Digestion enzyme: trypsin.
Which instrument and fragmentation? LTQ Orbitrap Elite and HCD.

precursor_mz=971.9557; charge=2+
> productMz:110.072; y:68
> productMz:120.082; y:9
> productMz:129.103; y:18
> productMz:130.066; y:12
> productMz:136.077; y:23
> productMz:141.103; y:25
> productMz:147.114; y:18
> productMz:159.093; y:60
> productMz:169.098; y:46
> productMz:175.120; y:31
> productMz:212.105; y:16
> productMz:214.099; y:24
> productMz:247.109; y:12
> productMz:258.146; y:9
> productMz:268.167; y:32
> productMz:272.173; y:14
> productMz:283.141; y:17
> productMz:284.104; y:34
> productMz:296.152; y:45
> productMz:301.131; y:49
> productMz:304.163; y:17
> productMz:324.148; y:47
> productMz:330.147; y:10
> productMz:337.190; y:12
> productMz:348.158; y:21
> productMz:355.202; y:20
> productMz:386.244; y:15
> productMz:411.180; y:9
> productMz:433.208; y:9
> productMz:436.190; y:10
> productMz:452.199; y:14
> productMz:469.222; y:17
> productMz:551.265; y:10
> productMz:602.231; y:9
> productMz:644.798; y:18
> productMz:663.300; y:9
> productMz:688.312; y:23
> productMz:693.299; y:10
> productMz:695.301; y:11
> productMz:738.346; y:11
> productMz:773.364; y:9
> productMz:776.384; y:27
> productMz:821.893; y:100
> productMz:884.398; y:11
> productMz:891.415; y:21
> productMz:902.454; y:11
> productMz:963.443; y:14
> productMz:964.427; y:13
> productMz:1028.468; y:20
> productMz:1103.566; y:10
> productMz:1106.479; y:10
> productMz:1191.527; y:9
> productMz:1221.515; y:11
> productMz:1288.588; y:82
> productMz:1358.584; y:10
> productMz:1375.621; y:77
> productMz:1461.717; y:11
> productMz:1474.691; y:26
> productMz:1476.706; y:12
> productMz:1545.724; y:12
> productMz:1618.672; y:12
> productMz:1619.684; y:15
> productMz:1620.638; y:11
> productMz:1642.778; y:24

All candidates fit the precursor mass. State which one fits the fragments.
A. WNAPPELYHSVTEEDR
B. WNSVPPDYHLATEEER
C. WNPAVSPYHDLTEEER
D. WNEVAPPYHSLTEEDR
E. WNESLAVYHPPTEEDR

Choice C, WNPAVSPYHDLTEEER. b and y ion matches: 6 for A, 7 for B, 19 for C, 4 for D and 5 for E.

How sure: high, 99%
Peak identities:
mz,ion
821.893,y(14)(2+)
1288.588,y(10)
1375.621,y(11)
110.072,immonium H
159.093,immonium W
301.131,b(2)
169.098,internal PA
284.104,b(2)-NH3
268.167,internal PAV
175.120,y(1)
776.384,y(6)
1474.691,y(12)
141.103,internal PA-CO
1642.778,y(14)
136.077,immonium Y
688.312,y(11)(2+)
891.415,y(7)
348.158,internal SPY
1028.468,y(8)
355.202,internal PAVS
644.798,y(10)(2+)
283.141,internal NPA
304.163,y(2)
469.222,b(4)
212.105,internal NP
452.199,b(4)-NH3
963.443,precursor-NH3(2+)
1545.724,y(13)
1358.584,y(11)-NH3
551.265,b(5)-NH3
330.147,internal SPY-H2O
663.300,y(5)
1191.527,y(9)
773.364,y(13)(2+)
433.208,y(3)
258.146,internal AVS